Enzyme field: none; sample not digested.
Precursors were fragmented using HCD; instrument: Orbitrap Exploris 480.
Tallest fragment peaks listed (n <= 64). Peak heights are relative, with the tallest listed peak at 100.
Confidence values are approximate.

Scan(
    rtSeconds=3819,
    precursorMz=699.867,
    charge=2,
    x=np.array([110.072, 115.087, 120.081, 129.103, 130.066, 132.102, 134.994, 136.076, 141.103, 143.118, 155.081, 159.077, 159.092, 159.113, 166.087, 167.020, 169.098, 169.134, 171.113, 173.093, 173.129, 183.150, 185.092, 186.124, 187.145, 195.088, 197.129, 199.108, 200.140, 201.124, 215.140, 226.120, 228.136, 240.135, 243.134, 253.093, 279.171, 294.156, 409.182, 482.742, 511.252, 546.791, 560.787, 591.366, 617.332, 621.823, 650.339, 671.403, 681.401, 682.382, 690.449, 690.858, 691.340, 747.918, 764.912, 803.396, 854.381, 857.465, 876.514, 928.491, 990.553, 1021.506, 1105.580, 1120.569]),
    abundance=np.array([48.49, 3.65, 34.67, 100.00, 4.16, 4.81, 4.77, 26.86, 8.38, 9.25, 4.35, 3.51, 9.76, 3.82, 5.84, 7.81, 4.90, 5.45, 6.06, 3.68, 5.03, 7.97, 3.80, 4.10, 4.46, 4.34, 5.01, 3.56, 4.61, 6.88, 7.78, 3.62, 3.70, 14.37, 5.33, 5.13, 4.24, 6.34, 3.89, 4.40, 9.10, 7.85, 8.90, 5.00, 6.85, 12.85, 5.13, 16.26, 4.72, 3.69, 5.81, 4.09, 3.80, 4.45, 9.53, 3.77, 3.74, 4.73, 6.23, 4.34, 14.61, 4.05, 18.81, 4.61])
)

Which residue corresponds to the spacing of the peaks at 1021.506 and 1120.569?
Between the peaks lies a gap of 99.063, matching valine (V), for which the residue mass is 99.068.

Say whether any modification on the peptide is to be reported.
No.

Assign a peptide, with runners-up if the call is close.
1. VGHDNWVRGVLF, 0.99

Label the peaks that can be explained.
Imm-H 110.07
Imm-F 120.08
a2 129.10
Imm-W 159.09
y1 166.09
GH internal 195.09
HD internal 253.09
y2 279.17
b3 294.16
b4 409.18
b8^2 482.74
b9^2 511.25
b10^2 560.79
y5 591.37
b11^2 617.33
y10^2 621.82
y11^2 650.34
p-H2O^2 690.86
y7 876.51
y8 990.55
b9 1021.51
y9 1105.58
b10 1120.57